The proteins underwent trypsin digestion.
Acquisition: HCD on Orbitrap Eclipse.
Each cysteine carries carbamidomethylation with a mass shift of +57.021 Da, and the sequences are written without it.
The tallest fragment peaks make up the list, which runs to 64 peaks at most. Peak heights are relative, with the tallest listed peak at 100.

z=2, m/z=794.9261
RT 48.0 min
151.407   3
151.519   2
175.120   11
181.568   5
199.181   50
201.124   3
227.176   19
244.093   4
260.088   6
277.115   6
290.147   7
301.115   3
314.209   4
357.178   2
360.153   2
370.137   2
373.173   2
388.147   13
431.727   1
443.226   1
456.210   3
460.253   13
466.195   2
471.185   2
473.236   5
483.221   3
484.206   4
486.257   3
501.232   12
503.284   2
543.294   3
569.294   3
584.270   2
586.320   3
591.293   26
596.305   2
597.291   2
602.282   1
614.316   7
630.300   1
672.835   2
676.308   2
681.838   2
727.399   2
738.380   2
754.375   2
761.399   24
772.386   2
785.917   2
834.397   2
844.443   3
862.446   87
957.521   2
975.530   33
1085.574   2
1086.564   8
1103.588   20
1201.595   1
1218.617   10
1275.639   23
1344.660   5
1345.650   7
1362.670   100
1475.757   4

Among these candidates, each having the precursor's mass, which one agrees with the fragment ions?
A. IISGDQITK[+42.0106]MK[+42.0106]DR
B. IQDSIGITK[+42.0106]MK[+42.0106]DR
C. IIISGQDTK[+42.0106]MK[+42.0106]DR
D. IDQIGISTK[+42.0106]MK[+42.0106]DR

(A)
Matched b and y ions by option: 20 for A, 13 for B, 13 for C and 11 for D.

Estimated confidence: fairly high
Interpreted peaks: 175.120 y1, 290.147 y2, 460.253 y3, 591.293 y4, 761.399 y5, 862.446 y6, 431.727 y6^2+, 975.530 y7, 1103.588 y8, 1218.617 y9, 1275.639 y10, 1362.670 y11, 681.838 y11^2+, 1475.757 y12, 738.380 y12^2+, 227.176 b2, 314.209 b3, 486.257 b5, 614.316 b6, 727.399 b7, 443.226 y3-NH3, 844.443 y6-H2O, 957.521 y7-H2O, 1085.574 y8-H2O, 1086.564 y8-NH3, 543.294 y8-H2O^2+, 1201.595 y9-NH3, 1344.660 y11-H2O, 1345.650 y11-NH3, 672.835 y11-H2O^2+, 596.305 b6-H2O, 597.291 b6-NH3, 199.181 a2, 586.320 a6, 785.917 precursor-H2O^2+, 201.124 IS internal, 244.093 DQ internal, 260.088 SGD internal, 301.115 GDQ internal, 357.178 DQI internal, 373.173 ISGD internal, 388.147 SGDQ internal